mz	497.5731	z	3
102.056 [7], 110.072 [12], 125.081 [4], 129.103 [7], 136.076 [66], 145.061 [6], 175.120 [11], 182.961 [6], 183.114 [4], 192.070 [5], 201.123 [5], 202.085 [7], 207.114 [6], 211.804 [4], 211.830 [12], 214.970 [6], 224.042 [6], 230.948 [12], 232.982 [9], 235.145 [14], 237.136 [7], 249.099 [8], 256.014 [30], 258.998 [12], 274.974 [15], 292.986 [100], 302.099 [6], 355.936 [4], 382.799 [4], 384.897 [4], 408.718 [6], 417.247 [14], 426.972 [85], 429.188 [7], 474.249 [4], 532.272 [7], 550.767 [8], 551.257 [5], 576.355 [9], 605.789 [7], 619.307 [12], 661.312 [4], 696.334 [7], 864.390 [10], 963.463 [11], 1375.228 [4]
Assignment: VYQHVNMSDLER (0.99)
Modified residues: none
Precursor error: -0.6 ppm
Share of listed intensity explained: 32%
Bonds covered: 8 of 11
From protein: 8-amino-7-oxononanoate synthase 1 (kbl, O31777)
Location: 150-161
Matched peaks: 175.120 y1 +R | 417.247 y3 +LE | 532.272 y4 +D | 619.307 y5 +S | 864.390 y7 +NM | 963.463 y8 +V | 550.767 y9++ +H | 696.334 y11++ +YQ | 605.789 y10-H2O++ | 235.145 a2 | 429.188 int(YQH) | 102.056 imm(E) | 110.072 imm(H) | 136.076 imm(Y)

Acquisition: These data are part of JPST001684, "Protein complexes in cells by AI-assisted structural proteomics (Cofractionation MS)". Derived from Bacillus subtilis subsp. subtilis str. 168. Conditions of this sample: strain: 168. For digestion, trypsin was used. The instrument was Q Exactive.